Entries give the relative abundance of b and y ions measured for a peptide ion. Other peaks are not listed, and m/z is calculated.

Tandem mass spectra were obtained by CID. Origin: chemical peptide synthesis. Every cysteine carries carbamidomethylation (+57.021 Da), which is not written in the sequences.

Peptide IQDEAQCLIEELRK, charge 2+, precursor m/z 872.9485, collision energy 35
303.214 [0.099] [y2] 357.177 [0.104] [b3]
416.298 [0.271] [y3] 486.219 [0.078] [b4]
545.341 [0.425] [y4] 557.257 [0.071] [b5]
594.824 [0.068] [y9++] 630.342 [0.151] [y10++]
674.383 [1.000] [y5] 685.315 [0.189] [b6]
694.864 [0.709] [y11++] 752.377 [0.761] [y12++]
787.467 [0.648] [y6] 799.896 [0.128] [b13++]
816.406 [0.339] [y13++] 845.346 [0.192] [b7]
900.551 [0.362] [y7] 958.430 [0.160] [b8]
1060.582 [0.846] [y8] 1071.514 [0.163] [b9]
1188.641 [0.529] [y9] 1200.557 [0.115] [b10]
1259.678 [0.476] [y10] 1329.599 [0.069] [b11]
1388.720 [0.162] [y11] 1442.683 [0.044] [b12]
1503.747 [0.518] [y12] 1598.784 [0.047] [b13]
1631.806 [0.006] [y13]

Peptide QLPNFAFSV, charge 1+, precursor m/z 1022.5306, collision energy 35
352.187 [0.002] [y3] 423.224 [0.002] [y4]
453.246 [0.009] [b4] 570.292 [0.016] [y5]
600.314 [0.017] [b5] 671.351 [0.096] [b6]
781.388 [1.000] [y7] 818.420 [0.232] [b7]
894.472 [0.011] [y8] 905.452 [0.566] [b8]

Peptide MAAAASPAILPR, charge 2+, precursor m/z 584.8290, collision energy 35
175.119 [0.032] [y1] 203.085 [0.060] [b2]
272.172 [0.198] [y2] 274.122 [0.198] [b3]
333.719 [0.012] [y6++] 345.159 [0.191] [b4]
377.235 [0.012] [y7++] 385.256 [0.467] [y3]
412.753 [0.008] [y8++] 416.196 [0.312] [b5]
448.272 [0.011] [y9++] 483.790 [0.208] [y10++]
498.340 [0.041] [y4] 503.228 [0.288] [b6]
519.309 [0.047] [y11++] 569.377 [0.033] [y5]
600.281 [0.008] [b7] 666.430 [1.000] [y6]
671.318 [0.030] [b8] 753.462 [0.986] [y7]
784.402 [0.331] [b9] 824.499 [0.585] [y8]
895.536 [0.205] [y9] 897.486 [0.192] [b10]
966.573 [0.150] [y10] 994.539 [0.010] [b11]
1037.610 [0.021] [y11]

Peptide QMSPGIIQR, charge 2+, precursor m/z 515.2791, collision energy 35
175.119 [0.242] [y1] 260.106 [0.276] [b2]
265.176 [0.005] [y4++] 293.687 [0.017] [y5++]
303.178 [0.242] [y2] 342.214 [0.902] [y6++]
347.138 [0.138] [b3] 385.730 [0.300] [y7++]
416.262 [1.000] [y3] 444.191 [0.258] [b4]
451.250 [0.190] [y8++] 529.346 [0.117] [y4]
586.367 [0.122] [y5] 614.297 [0.099] [b6]
683.420 [0.328] [y6] 727.381 [0.118] [b7]
770.452 [0.340] [y7] 855.439 [0.168] [b8]
901.492 [0.158] [y8]

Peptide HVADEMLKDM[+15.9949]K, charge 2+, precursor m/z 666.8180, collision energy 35
237.135 [0.327] [b2] 294.148 [0.297] [y2]
308.172 [0.033] [b3] 342.145 [0.015] [b6++]
391.201 [0.047] [y6++] 409.175 [0.174] [y3]
423.199 [0.219] [b4] 513.236 [0.014] [y8++]
520.247 [0.068] [b9++] 537.270 [0.154] [y4]
552.241 [0.137] [b5] 598.289 [0.223] [y10++]
650.354 [0.228] [y5] 683.282 [0.091] [b6]
781.395 [0.105] [y6] 796.366 [0.217] [b7]
910.437 [0.186] [y7] 924.461 [0.157] [b8]
1025.464 [0.152] [y8] 1039.488 [0.454] [b9]
1096.501 [1.000] [y9] 1186.523 [0.060] [b10]
1195.570 [0.081] [y10]